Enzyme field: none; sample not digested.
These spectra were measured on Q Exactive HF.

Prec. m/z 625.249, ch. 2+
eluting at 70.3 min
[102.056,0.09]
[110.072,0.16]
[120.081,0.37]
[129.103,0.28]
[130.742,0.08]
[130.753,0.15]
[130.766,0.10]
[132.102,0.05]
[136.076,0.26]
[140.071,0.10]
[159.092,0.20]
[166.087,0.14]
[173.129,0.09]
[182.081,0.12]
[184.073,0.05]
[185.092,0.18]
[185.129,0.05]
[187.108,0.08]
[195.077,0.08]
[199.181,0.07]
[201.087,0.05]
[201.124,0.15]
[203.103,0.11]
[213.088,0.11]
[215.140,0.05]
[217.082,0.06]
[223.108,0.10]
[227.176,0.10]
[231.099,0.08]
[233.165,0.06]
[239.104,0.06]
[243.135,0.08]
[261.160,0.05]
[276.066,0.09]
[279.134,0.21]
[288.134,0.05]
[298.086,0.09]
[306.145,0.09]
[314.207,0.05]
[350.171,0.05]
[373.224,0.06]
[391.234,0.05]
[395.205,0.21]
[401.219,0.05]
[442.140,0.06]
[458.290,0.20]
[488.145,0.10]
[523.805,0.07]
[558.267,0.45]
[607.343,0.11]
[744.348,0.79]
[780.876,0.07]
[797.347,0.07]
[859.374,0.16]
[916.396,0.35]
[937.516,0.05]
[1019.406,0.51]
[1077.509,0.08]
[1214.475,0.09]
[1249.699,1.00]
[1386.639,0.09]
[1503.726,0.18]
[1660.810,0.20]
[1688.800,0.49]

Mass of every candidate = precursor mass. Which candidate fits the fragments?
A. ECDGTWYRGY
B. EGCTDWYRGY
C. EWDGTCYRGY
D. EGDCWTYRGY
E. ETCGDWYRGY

E
Matched b and y ions by option: 5 for A, 6 for B, 4 for C, 4 for D and 9 for E.

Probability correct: 99%
Matched peaks: 182.081 -> y1+ +Y, 239.104 -> y2+ +G, 395.205 -> y3+ +R, 558.267 -> y4+ +Y, 744.348 -> y5+ +W, 859.374 -> y6+ +D, 916.396 -> y7+ +G, 1019.406 -> y8+ +C, 231.099 -> b2+ +ET, 213.088 -> b2-H2O+, 488.145 -> b5-H2O+, 102.056 -> a1+, 203.103 -> a2+, 276.066 -> internal CGD, 136.076 -> imm Y, 159.092 -> imm W